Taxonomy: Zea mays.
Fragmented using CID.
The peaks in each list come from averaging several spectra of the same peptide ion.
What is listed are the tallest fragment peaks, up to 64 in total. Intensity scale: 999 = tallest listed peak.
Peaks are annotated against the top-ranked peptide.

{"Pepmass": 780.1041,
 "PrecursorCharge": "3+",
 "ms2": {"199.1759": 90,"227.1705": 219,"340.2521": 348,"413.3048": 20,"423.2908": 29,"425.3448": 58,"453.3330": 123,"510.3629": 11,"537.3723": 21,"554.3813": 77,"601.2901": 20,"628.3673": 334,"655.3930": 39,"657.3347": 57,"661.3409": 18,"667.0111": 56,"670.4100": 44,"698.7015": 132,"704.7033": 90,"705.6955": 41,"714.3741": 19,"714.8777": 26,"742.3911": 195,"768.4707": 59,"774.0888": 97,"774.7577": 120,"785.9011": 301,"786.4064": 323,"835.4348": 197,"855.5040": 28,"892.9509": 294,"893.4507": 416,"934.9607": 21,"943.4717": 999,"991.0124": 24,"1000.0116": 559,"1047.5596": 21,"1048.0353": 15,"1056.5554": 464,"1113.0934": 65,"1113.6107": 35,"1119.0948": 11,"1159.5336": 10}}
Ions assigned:
| m/z | ion |
|---|---|
| 199.1759 | a2 |
| 227.1705 | b2 |
| 340.2521 | b3 |
| 425.3448 | a4 |
| 453.3330 | b4 |
| 554.3813 | b5 |
| 628.3673 | y6 |
| 657.3347 | y12++ |
| 667.0111 | y19+++ |
| 704.7033 | y20+++ |
| 742.3911 | y14++ |
| 768.4707 | b7 |
| 774.0888 | parent-H2O+++ |
| 785.9011 | y15++ |
| 786.4064 | y15++ isotope |
| 835.4348 | y16++ |
| 855.5040 | b8 |
| 892.9509 | y17++ |
| 893.4507 | y17++ isotope |
| 934.9607 | y18-NH3++ |
| 943.4717 | y18++ |
| 991.0124 | y19-H2O++ |
| 1000.0116 | y19++ |
| 1047.5596 | y20-H2O++ |
| 1048.0353 | y20-NH3++ |
| 1056.5554 | y20++ |
| 1113.0934 | y21++ |
| 1113.6107 | y21++ isotope |
Leading candidate: LLLLTDVSGILADRDDPGSLVR (confidence 0.90)
Mods: none | Formula: C102H176N28O34 | Intensity explained: 91%